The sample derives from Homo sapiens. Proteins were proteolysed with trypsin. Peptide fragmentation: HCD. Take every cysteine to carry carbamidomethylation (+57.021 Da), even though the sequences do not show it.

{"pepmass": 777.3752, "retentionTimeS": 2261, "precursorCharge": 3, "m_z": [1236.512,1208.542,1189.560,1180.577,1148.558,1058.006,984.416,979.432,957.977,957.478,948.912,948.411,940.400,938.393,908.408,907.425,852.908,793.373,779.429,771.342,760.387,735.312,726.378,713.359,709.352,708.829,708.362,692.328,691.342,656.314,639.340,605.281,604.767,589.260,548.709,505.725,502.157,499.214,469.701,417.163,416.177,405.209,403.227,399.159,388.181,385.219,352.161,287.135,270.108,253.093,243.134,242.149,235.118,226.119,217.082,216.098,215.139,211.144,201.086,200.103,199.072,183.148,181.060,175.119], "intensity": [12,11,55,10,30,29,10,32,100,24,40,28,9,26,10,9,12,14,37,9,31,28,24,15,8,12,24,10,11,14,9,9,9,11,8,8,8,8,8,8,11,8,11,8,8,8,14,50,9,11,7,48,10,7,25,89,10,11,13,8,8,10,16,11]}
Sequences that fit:
1. SQAEPLSGNKEPLADTSSN(+0.98)QQK (strong)
Calculated monoisotopic mass: 2329.1034 Da | Cleavages seen: 12 of 21 | Source protein: YLP motif-containing protein 1 (YLPM1, P49750) | Residues: 854-875 | Taxon: Homo sapiens | Measured neutral mass: 2329.104 Da | Order not shown by the fragments: S1-Q2, P5-L6, G8-E11, P12-L13, S18-N19, Q20-K22
Fragment annotation: 957.977 is y18++; 216.098 is b2+; 1189.560 is y11+; 287.135 is b3+; 979.432 is y9+; 760.387 is b15-H2O++; 1058.006 is y20++; 217.082 is int. DT; 713.359 is b7+; 793.373 is y7+; 201.086 is int. AE; 852.908 is y16++; 416.177 is b4+; 211.144 is int. PL; 403.227 is y3+; 692.328 is y6+; 908.408 is y8+; 183.148 is int. PL-CO; 270.108 is b3-NH3+; 605.281 is y5+; 200.103 is int. QA; 199.072 is b2-NH3+; 385.219 is y3-H2O+; 399.159 is b4-NH3+; 388.181 is y7-H2O++